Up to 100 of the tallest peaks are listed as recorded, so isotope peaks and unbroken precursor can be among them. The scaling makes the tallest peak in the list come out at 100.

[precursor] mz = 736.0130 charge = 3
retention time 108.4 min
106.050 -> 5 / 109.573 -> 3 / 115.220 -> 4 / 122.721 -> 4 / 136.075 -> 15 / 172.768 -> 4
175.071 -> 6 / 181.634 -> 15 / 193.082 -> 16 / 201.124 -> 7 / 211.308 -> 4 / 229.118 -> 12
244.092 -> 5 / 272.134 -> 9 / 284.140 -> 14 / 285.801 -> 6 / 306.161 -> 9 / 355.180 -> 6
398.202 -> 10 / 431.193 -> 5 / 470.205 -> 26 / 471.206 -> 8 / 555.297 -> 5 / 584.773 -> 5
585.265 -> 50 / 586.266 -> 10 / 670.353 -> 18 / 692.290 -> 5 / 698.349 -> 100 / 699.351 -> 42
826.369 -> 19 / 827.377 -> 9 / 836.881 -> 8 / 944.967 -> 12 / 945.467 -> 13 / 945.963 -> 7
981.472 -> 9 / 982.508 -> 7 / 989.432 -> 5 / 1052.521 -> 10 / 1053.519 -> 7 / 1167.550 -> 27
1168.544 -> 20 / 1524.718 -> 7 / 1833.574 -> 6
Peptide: RDPSEIPWADLGADYVVESS [good]
Modified residues: none; Chemical formula: C97H144N24O35; Backbone bonds with an ion: 9 of 19; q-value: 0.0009; Residues the ladder does not order: R1-D2, P3-E5, L11-E18
Matched peaks:
  106.050 y_1
  136.075 Y immonium
  175.071 y_2-H2O
  193.082 y_2
  201.124 int. DL-CO
  229.118 int. DL
  244.092 int. GAD
  272.134 b_2
  284.140 int. PW
  398.202 b_7 2+
  470.205 int. PWAD
  471.206 int. PWAD isotope
  585.265 b_5
  586.266 b_5 isotope
  670.353 a_6
  698.349 b_6
  699.351 b_6 isotope
  981.472 b_8
  1052.521 b_9
  1053.519 b_9 isotope
  1167.550 b_10
  1168.544 b_10 isotope

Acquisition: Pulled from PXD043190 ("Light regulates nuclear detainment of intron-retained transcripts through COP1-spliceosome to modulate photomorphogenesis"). Sample from Arabidopsis thaliana. Experimental condition: genotype: DCS2 overexpression (YFP tag); treatment: immunoprecipitation bait DCS2 (YFP tag). For digestion, trypsin was used. The instrument in this experiment was Orbitrap Fusion; ions were fragmented by HCD.